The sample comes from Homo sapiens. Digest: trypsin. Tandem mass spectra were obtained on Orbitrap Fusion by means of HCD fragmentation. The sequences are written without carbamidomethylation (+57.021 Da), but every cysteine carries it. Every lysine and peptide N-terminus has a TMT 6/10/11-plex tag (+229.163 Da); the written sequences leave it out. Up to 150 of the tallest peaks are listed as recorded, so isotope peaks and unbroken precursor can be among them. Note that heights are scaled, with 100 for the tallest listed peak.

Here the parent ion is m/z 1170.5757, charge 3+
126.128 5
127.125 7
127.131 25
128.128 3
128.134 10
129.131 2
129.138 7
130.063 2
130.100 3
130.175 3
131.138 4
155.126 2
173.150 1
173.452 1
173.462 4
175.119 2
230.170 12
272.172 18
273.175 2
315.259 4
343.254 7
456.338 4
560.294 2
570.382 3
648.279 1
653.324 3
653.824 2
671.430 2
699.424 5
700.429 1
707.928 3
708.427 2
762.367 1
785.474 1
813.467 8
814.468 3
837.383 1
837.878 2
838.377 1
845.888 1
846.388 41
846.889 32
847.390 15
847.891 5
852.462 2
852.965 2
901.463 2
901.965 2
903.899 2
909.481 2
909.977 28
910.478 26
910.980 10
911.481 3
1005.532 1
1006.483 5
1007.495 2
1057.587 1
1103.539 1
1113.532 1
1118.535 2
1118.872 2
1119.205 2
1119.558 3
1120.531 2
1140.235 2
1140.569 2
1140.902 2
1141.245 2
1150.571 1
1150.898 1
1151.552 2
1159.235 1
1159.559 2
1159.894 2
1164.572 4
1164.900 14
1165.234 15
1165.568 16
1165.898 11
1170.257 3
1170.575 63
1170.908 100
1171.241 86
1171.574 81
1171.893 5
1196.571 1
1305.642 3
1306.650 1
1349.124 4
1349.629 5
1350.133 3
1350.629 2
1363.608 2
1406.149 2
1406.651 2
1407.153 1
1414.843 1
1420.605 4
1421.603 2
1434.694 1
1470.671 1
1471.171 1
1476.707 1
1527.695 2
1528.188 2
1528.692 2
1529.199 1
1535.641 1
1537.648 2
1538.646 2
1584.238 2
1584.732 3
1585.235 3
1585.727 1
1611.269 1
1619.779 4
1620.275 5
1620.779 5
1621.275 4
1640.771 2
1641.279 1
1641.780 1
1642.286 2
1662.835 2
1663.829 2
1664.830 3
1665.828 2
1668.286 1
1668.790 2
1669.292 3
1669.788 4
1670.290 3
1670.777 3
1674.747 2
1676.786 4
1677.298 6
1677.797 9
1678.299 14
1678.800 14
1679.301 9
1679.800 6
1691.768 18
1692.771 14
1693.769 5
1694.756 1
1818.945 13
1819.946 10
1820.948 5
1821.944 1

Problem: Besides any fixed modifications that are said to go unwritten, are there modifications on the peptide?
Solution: No.

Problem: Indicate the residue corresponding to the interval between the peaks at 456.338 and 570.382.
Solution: The separation is 114.044, consistent with asparagine (N) at residue mass 114.043.

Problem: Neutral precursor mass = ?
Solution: 3508.705 Da, calculated as (m/z − 1.00728) × 3.

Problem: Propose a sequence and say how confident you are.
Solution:
1. LLNENPFKCEDPCEGENKCSEPR (0.99)

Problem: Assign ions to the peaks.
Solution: 126.128 = reporter, 127.125 = reporter, 127.131 = reporter, 128.128 = reporter, 128.134 = reporter, 129.131 = reporter, 129.138 = reporter, 131.138 = reporter, 175.119 = y1, 230.170 = tag ion, 272.172 = y2, 273.175 = y2 iso1, 315.259 = a1, 343.254 = b1, 456.338 = b2, 560.294 = y7(2+), 570.382 = b3, 648.279 = y5, 653.324 = y9(2+), 653.824 = y9(2+) iso1, 671.430 = a4, 699.424 = b4, 700.429 = b4 iso1, 707.928 = b8(2+), 708.427 = b8(2+) iso1, 762.367 = int(KCED), 785.474 = a5, 813.467 = b5, 814.468 = b5 iso1, 837.383 = y12-18(2+), 837.878 = y12-17(2+), 838.377 = y12-17(2+) iso1, 846.388 = y12(2+), 846.889 = y12(2+) iso1, 847.390 = y12(2+) iso2, 847.891 = y12(2+) iso3, 852.462 = b10(2+), 852.965 = b10(2+) iso1, 901.463 = b11-17(2+), 901.965 = b11-17(2+) iso1, 903.899 = y13(2+), 909.977 = b11(2+), 910.478 = b11(2+) iso1, 910.980 = b11(2+) iso2, 911.481 = b11(2+) iso3, 1005.532 = y6, 1006.483 = int(PFKCED), 1007.495 = int(PFKCED) iso1, 1057.587 = b7, 1164.572 = p-18(3+), 1164.900 = p-17(3+), 1165.234 = p-17(3+) iso1, 1165.568 = p-17(3+) iso2, 1165.898 = p-17(3+) iso3, 1170.575 = p(3+), 1170.908 = p(3+) iso1, 1171.241 = p(3+) iso2, 1171.574 = p(3+) iso3, 1305.642 = y9, 1306.650 = y9 iso1, 1349.124 = y18(2+), 1349.629 = y18(2+) iso1, 1350.133 = y18(2+) iso2, 1350.629 = y18(2+) iso3, 1406.149 = y19(2+), 1406.651 = y19(2+) iso1, 1407.153 = y19(2+) iso2, 1414.843 = b8, 1434.694 = y10, 1470.671 = y20(2+), 1471.171 = y20(2+) iso1, 1527.695 = y21(2+), 1528.188 = y21(2+) iso1, 1528.692 = y21(2+) iso2, 1529.199 = y21(2+) iso3, 1584.238 = y22(2+), 1584.732 = y22(2+) iso1, 1585.235 = y22(2+) iso2, 1585.727 = y22(2+) iso3, 1611.269 = b21-17(2+), 1619.779 = b21(2+), 1620.275 = b21(2+) iso1, 1620.779 = b21(2+) iso2, 1621.275 = b21(2+) iso3, 1668.286 = b22(2+), 1668.790 = b22(2+) iso1, 1669.292 = b22(2+) iso2, 1669.788 = b22(2+) iso3, 1674.747 = y12-17, 1691.768 = y12, 1692.771 = y12 iso1, 1693.769 = y12 iso2, 1818.945 = b11, 1819.946 = b11 iso1, 1820.948 = b11 iso2, 1821.944 = b11 iso3

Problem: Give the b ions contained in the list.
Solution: b1, b2, b3, b4, b5, b7, b8, b10, b11, b21 and b22.

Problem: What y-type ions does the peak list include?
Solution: y1, y2, y5, y6, y7, y9, y10, y12, y13, y18, y19, y20, y21 and y22.

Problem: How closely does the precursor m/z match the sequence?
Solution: Theoretical m/z 1170.5737; mass error +1.7 ppm.

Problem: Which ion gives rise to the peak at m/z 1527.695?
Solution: The peak at m/z 1527.695 belongs to y21(2+), i.e. the last 21 residues (NENPFKCEDPCEGENKCSEPR), charge 2+.